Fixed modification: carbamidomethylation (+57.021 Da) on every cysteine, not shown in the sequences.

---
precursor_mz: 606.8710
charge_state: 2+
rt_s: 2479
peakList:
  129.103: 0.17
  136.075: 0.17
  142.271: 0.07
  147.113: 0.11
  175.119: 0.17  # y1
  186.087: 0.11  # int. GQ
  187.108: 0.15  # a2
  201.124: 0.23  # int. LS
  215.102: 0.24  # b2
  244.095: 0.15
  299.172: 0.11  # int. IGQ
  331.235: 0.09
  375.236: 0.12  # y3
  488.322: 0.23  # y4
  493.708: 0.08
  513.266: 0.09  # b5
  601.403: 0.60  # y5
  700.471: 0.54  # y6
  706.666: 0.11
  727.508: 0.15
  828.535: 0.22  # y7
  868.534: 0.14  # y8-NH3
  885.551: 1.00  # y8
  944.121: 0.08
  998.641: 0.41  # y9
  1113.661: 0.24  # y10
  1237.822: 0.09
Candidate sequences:
#1 VDIGQVLLSIR, high
Precursor mass error: +3.0 ppm
Backbone bonds with an ion: 9 of 10
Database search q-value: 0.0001
Order not fixed by the main ion series: S9-I10

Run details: Protease: trypsin. Spectra were acquired by HCD fragmentation.